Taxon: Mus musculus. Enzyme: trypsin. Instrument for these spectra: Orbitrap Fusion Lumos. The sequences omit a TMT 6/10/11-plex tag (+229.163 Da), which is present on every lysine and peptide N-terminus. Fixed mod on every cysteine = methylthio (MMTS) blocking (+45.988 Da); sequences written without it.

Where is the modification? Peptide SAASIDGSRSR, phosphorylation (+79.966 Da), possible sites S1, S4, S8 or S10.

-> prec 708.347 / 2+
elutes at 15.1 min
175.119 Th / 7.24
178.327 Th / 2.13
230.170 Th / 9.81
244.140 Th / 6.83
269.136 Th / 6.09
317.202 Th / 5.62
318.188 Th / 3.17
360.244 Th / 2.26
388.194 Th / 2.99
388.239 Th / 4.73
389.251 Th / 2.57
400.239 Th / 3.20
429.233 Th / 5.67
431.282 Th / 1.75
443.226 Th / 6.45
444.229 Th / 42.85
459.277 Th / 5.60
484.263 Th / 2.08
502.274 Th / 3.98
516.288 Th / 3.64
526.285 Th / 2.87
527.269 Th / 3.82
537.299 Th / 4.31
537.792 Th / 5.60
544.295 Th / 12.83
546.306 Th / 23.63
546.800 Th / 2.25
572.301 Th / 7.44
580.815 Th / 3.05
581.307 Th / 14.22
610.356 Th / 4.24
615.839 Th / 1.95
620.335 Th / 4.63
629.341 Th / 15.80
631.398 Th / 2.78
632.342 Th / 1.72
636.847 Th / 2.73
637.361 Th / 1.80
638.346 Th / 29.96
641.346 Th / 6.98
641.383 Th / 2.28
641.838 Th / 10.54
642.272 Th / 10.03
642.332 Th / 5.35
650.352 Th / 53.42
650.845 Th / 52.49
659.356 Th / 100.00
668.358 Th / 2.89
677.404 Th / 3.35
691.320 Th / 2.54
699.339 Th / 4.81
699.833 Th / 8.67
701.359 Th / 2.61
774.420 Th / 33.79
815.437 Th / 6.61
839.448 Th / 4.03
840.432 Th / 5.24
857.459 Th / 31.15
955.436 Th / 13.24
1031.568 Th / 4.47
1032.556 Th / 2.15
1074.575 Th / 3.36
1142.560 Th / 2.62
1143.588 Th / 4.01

The site turns out to be S10: SAASIDGSRS(+79.97)R. Localization to S10 is in line with b9++ at 537.792 and b9 at 1074.575; localization to S8 is not. Fits S10, not S4: b4 at 546.306, y5 at 642.272 and b6 at 774.420. A modification at S10 accounts for b4 at 546.306, y5 at 642.272 and b6 at 774.420, whereas one at S1 does not.

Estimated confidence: 99%
Explained peaks:
- y1, 175.119
- tag ion, 230.170
- y2-H3PO4, 244.140
- b1, 317.202
- a2, 360.244
- b2, 388.239
- y3-H3PO4, 400.239
- a3, 431.282
- b3, 459.277
- b9++, 537.792
- y5-H3PO4, 544.295
- b4, 546.306
- b10-H3PO4++, 572.301
- b5-H2O, 641.383
- y5, 642.272
- parent-H3PO4++, 659.356
- parent-H2O++, 699.339
- parent-NH3++, 699.833
- b6, 774.420
- b9, 1074.575
- b10-H3PO4, 1143.588